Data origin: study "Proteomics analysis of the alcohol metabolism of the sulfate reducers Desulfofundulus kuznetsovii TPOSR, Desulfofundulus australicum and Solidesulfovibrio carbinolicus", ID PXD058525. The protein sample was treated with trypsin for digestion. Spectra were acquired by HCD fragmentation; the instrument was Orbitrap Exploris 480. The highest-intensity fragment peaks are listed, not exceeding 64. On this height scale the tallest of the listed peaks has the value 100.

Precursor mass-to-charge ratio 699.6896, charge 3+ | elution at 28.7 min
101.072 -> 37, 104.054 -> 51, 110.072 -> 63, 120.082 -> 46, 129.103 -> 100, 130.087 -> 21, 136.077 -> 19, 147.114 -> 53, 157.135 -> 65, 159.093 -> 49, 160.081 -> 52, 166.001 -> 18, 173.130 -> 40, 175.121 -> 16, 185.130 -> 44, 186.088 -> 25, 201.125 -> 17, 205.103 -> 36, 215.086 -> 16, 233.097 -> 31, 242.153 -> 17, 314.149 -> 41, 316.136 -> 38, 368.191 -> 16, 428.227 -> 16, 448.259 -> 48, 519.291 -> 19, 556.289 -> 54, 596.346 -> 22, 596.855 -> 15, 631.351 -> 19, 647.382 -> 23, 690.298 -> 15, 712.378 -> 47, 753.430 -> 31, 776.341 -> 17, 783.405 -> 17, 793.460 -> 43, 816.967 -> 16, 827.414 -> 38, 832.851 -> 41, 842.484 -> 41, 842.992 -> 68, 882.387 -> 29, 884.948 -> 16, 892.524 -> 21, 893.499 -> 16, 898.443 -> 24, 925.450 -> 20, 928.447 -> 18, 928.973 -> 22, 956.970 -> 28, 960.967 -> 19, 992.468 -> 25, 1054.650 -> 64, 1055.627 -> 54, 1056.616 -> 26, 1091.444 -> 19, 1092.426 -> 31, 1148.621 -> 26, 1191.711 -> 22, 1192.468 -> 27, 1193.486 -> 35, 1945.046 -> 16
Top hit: IAGSGM[+15.9949]DSTIAAEVMKAPGFK
Chance of being right: 75%
Other candidates: IAGSGMDSTIAAEVM[+15.9949]KAPGFK 25%
Positional isomers that this scan does not fully resolve.
Protein match: Amino acid ABC transporter substrate-binding protein (C3Y92_06655, A0A4P6HIF3)
Protein positions: 181-201
Identified fragments, assuming the first: 104.054 (M immonium), 120.082 (F immonium), 129.103 (y1-H2O), 130.087 (y1-NH3), 147.114 (y1), 157.135 (a2), 185.130 (b2), 242.153 (b3), 368.191 (b5-H2O), 448.259 (y4), 519.291 (y5), 631.351 (y12^2), 647.382 (y6), 884.948 (y17^2), 928.447 (y18^2), 956.970 (y19^2), 992.468 (y20^2), 1148.621 (y11)